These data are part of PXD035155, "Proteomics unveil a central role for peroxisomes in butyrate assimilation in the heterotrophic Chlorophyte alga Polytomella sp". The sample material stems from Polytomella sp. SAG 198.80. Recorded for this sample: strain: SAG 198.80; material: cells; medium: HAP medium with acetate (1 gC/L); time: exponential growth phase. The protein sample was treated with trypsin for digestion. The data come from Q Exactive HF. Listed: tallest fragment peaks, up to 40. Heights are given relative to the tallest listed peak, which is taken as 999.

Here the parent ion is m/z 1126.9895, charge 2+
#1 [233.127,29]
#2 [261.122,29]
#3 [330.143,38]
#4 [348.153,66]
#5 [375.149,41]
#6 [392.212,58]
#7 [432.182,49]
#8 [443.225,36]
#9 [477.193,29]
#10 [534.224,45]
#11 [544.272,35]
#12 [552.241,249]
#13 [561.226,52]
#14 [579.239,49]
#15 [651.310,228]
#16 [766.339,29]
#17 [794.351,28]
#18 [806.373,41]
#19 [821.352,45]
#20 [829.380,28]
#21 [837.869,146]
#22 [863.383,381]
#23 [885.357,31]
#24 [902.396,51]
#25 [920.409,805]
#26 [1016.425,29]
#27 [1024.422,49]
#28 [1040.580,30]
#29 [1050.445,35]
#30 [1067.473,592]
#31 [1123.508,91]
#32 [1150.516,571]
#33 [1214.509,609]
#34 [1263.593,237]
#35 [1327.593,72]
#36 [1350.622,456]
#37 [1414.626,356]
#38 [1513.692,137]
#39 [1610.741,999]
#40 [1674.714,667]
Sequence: GFSGETPYSIM[+15.9949]FGPDVC[+57.0215]GSTK, probability 0.99
Modified residues: oxidation on M11 and carbamidomethylation on C17
Bond coverage: 11 of 20
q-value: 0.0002
Protein: Calreticulin (PPAR00522_LOCUS11289, A0A7S0YGD2)
Residues: 121-141
Residues whose order the peaks leave open: G1-T6, P7-Y8, G18-K21
Peak assignments:
233.127: int(PY-CO)
261.122: int(PY)
330.143: int(PYS-H2O)
348.153: int(PYS)
375.149: int(SGET)
392.212: y4
552.241: y5
561.226: b6-H2O
579.239: b6
651.310: y6
766.339: y7
837.869: y15++
863.383: y8
902.396: y9-H2O
920.409: y9
1016.425: y19-NH3++
1050.445: y10-NH3
1067.473: y10
1150.516: y11-CH4SO
1214.509: y11
1263.593: y12-CH4SO
1327.593: y12
1350.622: y13-CH4SO
1414.626: y13
1513.692: y14-CH4SO
1610.741: y15-CH4SO